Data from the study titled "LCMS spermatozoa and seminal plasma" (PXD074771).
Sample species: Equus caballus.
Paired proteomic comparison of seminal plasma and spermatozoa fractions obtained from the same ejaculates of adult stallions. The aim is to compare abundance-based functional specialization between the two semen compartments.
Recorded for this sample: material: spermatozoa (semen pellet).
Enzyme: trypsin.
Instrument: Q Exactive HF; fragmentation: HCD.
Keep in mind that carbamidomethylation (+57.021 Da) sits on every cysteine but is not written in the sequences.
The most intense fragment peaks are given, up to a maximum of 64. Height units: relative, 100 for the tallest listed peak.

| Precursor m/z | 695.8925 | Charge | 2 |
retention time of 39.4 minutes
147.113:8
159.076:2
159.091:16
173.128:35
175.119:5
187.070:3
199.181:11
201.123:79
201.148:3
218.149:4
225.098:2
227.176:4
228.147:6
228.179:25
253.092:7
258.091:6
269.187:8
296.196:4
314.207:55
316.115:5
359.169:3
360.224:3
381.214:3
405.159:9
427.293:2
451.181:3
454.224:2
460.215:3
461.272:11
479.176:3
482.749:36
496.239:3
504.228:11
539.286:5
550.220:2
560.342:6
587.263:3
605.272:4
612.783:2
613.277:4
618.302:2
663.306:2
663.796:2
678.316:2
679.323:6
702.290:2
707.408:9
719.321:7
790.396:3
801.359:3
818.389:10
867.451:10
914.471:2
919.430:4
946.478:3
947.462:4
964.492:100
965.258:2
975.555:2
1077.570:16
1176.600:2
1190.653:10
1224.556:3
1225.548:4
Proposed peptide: TVIIPCFVTNVK
Certainty: almost certain
Elemental formula: C64H107N15O17S; Calculated monoisotopic mass: 1389.7690 Da; Precursor mass error: +1.0 ppm; Backbone bonds with an ion: 8 of 11; Precursor neutral mass: 1389.770 Da; Stretches of unproven order: T1-V2, P5-C6, N10-V11
Annotation:
* 147.113 = y1
* 360.224 = y3
* 461.272 = y4
* 560.342 = y5
* 707.408 = y6
* 964.492 = y8
* 482.749 = y8(2+)
* 1077.570 = y9
* 1190.653 = y10
* 201.123 = b2
* 314.207 = b3
* 427.293 = b4
* 946.478 = y8-H2O
* 947.462 = y8-NH3
* 296.196 = b3-H2O
* 173.128 = a2
* 199.181 = internal II-CO
* 227.176 = internal II
* 258.091 = internal PC
* 405.159 = internal PCF
* 504.228 = internal PCFV
* 605.272 = internal PCFVT
* 719.321 = internal PCFVTN